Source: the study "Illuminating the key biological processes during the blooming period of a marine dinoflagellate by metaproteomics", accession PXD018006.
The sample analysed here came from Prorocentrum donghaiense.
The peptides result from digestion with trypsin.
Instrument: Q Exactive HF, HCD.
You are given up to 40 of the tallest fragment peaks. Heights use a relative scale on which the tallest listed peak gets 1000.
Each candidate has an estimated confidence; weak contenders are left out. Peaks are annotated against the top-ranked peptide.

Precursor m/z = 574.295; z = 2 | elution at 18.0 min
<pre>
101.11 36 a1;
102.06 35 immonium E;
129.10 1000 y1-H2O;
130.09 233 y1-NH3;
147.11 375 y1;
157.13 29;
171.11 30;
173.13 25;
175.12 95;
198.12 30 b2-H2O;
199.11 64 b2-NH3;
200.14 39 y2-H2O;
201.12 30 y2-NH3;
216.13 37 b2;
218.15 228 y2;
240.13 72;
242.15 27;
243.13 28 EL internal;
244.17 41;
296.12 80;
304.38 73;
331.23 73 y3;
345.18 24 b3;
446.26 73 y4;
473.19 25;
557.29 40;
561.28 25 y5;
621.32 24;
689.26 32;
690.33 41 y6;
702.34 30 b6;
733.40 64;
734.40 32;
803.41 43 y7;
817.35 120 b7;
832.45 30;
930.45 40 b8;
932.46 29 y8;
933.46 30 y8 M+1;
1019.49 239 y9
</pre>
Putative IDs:
#1 KSELEDDIAK (confidence 0.99)
Modifications: none; Formula: C48H82N12O20; Explained intensity: 80%; Backbone bonds with an ion: 9 of 9; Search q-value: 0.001; Measured neutral mass: 1146.575 Da; Order taken from the database: none